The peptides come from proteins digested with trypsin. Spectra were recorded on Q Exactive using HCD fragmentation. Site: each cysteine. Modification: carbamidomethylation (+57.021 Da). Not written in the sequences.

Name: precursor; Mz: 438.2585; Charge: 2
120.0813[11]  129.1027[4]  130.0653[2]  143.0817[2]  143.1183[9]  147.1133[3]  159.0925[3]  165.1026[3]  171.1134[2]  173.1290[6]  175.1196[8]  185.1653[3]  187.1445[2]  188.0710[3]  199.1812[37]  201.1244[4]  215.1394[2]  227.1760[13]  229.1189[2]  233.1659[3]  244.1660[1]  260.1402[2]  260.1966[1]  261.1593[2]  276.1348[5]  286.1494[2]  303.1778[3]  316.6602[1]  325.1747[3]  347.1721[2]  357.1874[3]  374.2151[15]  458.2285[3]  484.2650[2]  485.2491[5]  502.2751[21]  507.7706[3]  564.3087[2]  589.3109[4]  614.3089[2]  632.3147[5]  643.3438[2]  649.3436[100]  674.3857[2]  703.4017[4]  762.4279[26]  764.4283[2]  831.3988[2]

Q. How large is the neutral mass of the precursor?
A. 874.502 Da [(m/z − 1.00728) × 2].

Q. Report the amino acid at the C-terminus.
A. Arginine (R).

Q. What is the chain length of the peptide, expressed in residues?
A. Its length is 7 residues.

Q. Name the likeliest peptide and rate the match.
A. {"ILFQAQR": "99%"}

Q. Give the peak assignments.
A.
ion	m/z
imm F	120.0813
y1	175.1196
a2	199.1812
b2	227.1760
internal LF-CO	233.1659
internal LF	261.1593
internal FQ	276.1348
y2-NH3	286.1494
y2	303.1778
y5-NH3(2+)	316.6602
y5(2+)	325.1747
internal FQA	347.1721
y3-NH3	357.1874
y3	374.2151
y4-H2O	484.2650
y4-NH3	485.2491
y4	502.2751
y5-NH3	632.3147
y5	649.3436
y6	762.4279

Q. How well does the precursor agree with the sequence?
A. The calculated m/z comes out at 438.2585, for an error of 0.0 ppm.

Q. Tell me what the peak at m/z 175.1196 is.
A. m/z 175.1196 is identified as y1, representing the last residue (R), charge 1+.